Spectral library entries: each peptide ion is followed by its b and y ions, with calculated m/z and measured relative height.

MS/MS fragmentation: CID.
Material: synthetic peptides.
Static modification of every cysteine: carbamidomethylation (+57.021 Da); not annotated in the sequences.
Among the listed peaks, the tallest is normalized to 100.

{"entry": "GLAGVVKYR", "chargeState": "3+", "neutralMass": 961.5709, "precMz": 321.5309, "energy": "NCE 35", "mass": [171.113, 361.221, 396.740], "intensity": [9, 4, 100], "label": ["b2", "y6++", "y7++"]}

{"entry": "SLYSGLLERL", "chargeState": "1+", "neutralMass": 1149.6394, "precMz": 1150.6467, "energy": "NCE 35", "mass": [364.187, 417.246, 451.219, 508.240, 530.330, 621.324, 643.414, 700.435, 734.408, 787.467, 863.451, 950.531, 1019.552, 1063.615], "intensity": [2, 5, 2, 4, 6, 14, 4, 11, 8, 10, 11, 10, 100, 2], "label": ["b3", "y3", "b4", "b5", "y4", "b6", "y5", "y6", "b7", "y7", "b8", "y8", "b9", "y9"]}

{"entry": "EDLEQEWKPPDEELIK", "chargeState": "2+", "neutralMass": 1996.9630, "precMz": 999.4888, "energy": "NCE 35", "mass": [487.203, 502.324, 615.262, 631.366, 744.305, 746.393, 748.831, 756.391, 813.352, 820.912, 843.446, 869.894, 877.454, 926.436, 930.384, 934.967, 940.499, 1058.479, 1068.594, 1254.673, 1367.611, 1383.715, 1496.654, 1625.697, 1738.781, 1851.865], "intensity": [2, 3, 3, 9, 7, 2, 2, 6, 3, 3, 3, 2, 26, 1, 15, 4, 100, 6, 14, 13, 7, 4, 2, 1, 2, 2], "label": ["b4", "y4", "b5", "y5", "b6", "y6", "b12++", "y12++", "b13++", "y13++", "y7", "b14++", "y14++", "b15++", "b7", "y15++", "y8", "b8", "y9", "y10", "b11", "y11", "b12", "b13", "b14", "b15"]}

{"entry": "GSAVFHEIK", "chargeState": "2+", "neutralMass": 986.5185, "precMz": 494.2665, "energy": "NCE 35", "mass": [147.113, 216.098, 260.197, 315.166, 337.187, 386.721, 389.239, 422.240, 462.235, 465.756, 526.298, 599.294, 673.367, 728.336, 772.435, 841.420, 843.472], "intensity": [3, 10, 26, 11, 3, 19, 9, 46, 6, 10, 30, 11, 100, 44, 28, 26, 11], "label": ["y1", "b3", "y2", "b4", "y5++", "y6++", "y3", "y7++", "b5", "y8++", "y4", "b6", "y5", "b7", "y6", "b8", "y7"]}

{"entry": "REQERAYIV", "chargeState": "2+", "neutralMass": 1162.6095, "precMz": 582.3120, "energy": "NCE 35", "mass": [231.170, 286.151, 350.180, 385.699, 394.234, 414.210, 465.271, 467.230, 504.261, 523.773, 543.252, 621.372, 699.353, 750.414, 878.473, 933.454, 1007.516], "intensity": [10, 17, 57, 19, 6, 12, 13, 100, 2, 90, 60, 64, 4, 8, 33, 4, 29], "label": ["y2", "b2", "b5++", "b6++", "y3", "b3", "y4", "b7++", "y8++", "b8++", "b4", "y5", "b5", "y6", "y7", "b7", "y8"]}

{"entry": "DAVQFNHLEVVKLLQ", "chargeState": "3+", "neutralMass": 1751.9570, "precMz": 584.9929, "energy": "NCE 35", "mass": [187.071, 260.160, 286.140, 350.242, 373.245, 406.688, 414.198, 463.230, 471.305, 501.340, 527.751, 539.835, 561.267, 596.856, 600.408, 626.820, 670.390, 675.310, 690.867, 699.476, 734.420, 747.409, 783.954, 803.951, 812.369, 819.472, 828.519, 925.453, 941.603, 1054.495, 1153.564, 1252.632], "intensity": [10, 2, 16, 4, 1, 2, 5, 2, 4, 9, 13, 17, 9, 15, 16, 3, 54, 3, 2, 22, 100, 8, 38, 34, 4, 1, 6, 2, 1, 4, 1, 2], "label": ["b2", "y2", "b3", "y6++", "y3", "b7++", "b4", "b8++", "y8++", "y4", "b9++", "y9++", "b5", "y10++", "y5", "b11++", "y11++", "b6", "b12++", "y6", "y12++", "b13++", "y13++", "b14++", "b7", "y14++", "y7", "b8", "y8", "b9", "b10", "b11"]}

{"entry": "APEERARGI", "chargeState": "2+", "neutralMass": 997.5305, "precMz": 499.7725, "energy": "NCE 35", "mass": [169.097, 286.685, 298.140, 345.224, 351.206, 405.714, 416.262, 427.182, 434.225, 464.254, 572.363, 583.283], "intensity": [6, 23, 3, 3, 100, 34, 26, 6, 34, 14, 11, 6], "label": ["b2", "y5++", "b3", "y3", "y6++", "b7++", "y4", "b4", "b8++", "y8++", "y5", "b5"]}

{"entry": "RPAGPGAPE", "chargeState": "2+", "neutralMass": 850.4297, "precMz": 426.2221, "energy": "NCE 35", "mass": [245.113, 254.161, 316.150, 325.198, 373.172, 382.220, 470.225, 527.246, 536.294, 598.283, 607.331], "intensity": [2, 12, 8, 8, 6, 100, 6, 8, 15, 6, 2], "label": ["y2", "b2", "y3", "b3", "y4", "b4", "y5", "y6", "b6", "y7", "b7"]}

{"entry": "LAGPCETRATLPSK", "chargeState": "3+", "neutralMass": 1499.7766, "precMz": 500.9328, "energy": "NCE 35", "mass": [185.128, 242.150, 437.261, 444.282, 581.798, 630.324, 658.835, 694.354], "intensity": [6, 1, 4, 2, 2, 5, 100, 25], "label": ["b2", "b3", "y8++", "y4", "y10++", "y11++", "y12++", "y13++"]}

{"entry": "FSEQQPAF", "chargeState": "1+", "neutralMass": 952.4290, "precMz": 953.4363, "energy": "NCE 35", "mass": [334.176, 364.150, 462.235, 492.209, 590.293, 620.267, 717.320, 788.357, 806.368], "intensity": [5, 2, 6, 11, 3, 100, 5, 34, 1], "label": ["y3", "b3", "y4", "b4", "y5", "b5", "b6", "b7", "y7"]}

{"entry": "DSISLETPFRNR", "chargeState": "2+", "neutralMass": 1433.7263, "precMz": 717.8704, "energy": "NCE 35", "mass": [289.162, 395.720, 403.182, 516.266, 560.299, 616.841, 645.309, 660.357, 689.384, 790.432, 1119.591, 1146.579, 1260.622], "intensity": [1, 10, 1, 1, 13, 2, 2, 100, 3, 4, 1, 2, 2], "label": ["y2", "y6++", "b4", "b5", "y9++", "y10++", "b6", "y11++", "y5", "y6", "y9", "b10", "b11"]}